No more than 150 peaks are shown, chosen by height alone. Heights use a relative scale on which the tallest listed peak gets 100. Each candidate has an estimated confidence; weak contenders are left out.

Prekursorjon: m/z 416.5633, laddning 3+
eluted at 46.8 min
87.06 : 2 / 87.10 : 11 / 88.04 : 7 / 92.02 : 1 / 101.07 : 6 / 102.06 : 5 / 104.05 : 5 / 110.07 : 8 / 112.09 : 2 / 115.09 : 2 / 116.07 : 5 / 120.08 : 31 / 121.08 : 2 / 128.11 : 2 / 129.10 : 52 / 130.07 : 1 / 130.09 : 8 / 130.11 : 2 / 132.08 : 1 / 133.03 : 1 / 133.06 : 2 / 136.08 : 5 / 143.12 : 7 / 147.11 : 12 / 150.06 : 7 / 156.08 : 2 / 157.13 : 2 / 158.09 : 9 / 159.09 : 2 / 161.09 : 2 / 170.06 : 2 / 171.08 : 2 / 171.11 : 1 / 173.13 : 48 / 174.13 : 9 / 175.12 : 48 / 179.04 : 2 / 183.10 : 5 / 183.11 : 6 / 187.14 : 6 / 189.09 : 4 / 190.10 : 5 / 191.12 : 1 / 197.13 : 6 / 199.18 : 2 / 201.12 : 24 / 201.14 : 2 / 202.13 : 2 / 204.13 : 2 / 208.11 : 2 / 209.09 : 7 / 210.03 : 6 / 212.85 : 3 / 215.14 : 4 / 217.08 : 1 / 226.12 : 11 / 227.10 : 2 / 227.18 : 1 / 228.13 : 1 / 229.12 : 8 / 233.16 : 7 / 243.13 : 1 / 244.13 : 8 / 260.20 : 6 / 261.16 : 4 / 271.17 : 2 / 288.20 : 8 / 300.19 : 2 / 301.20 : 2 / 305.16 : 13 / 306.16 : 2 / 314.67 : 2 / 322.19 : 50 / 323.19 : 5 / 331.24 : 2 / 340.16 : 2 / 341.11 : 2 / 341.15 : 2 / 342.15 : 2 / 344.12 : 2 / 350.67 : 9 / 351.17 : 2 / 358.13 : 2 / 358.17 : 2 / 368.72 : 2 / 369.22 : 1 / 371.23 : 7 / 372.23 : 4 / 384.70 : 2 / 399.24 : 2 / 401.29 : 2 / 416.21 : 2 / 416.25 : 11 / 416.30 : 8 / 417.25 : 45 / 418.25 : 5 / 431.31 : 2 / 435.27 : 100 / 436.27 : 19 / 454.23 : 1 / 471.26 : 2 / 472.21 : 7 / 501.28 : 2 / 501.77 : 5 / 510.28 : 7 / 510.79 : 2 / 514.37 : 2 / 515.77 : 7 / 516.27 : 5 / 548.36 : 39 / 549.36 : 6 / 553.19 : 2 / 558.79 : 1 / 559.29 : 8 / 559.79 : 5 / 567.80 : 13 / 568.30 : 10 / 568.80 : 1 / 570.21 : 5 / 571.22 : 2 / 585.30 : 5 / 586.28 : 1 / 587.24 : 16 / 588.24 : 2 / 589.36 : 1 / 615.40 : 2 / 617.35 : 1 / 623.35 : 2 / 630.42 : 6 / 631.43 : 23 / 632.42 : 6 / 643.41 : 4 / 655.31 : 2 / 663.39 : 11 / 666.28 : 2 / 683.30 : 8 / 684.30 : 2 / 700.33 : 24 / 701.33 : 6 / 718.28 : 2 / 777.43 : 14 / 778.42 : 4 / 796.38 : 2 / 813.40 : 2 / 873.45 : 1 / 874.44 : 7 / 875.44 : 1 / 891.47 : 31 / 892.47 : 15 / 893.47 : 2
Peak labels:
  175.12 y1
  322.19 y2
  435.27 y3
  548.36 y4
  663.39 y5
  777.43 y6
  891.47 y7
  510.28 y8++
  567.80 y9++
  229.12 b2
  471.26 b4
  585.30 b5
  700.33 b6
  350.67 b6++
  813.40 b7
  158.09 y1-NH3
  305.16 y2-NH3
  874.44 y7-NH3
  501.28 y8-H2O++
  501.77 y8-NH3++
  558.79 y9-H2O++
  559.29 y9-NH3++
  454.23 b4-NH3
  683.30 b6-NH3
  796.38 b7-NH3
  201.12 a2
  199.18 int(LL-CO)
  227.18 int(LL)
  233.16 int(LF-CO)
  244.13 int(DK)
  261.16 int(LF)
  344.12 int(NND)
  358.17 int(DKN)
  87.06 imm N
  88.04 imm D
  112.09 imm R-NH3
  120.08 imm F
  121.08 imm F 13C
  202.13 a2 13C
  306.16 y2-NH3 13C
  323.19 y2 13C
  351.17 b6++ 13C
  436.27 y3 13C
  510.79 y8++ 13C
  549.36 y4 13C
  559.79 y9-NH3++ 13C
  684.30 b6-NH3 13C
  701.33 b6 13C
  778.42 y6 13C
  875.44 y7-NH3 13C
  892.47 y7 13C
  893.47 y7 13C2
Putative peptide: IDKNNDLLFR
Match confidence: 50%
Also possible: LDKNNDLLFR (prob. 50%)
The I/L forms fit the peaks equally well.

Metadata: The analysed material came from Homo sapiens. The sample: material: lung tissue; clinical group: lung adenocarcinoma tumor; method: nanoLC-MS/MS, Q Exactive Plus, data-dependent, label-free. Precursors were fragmented using HCD.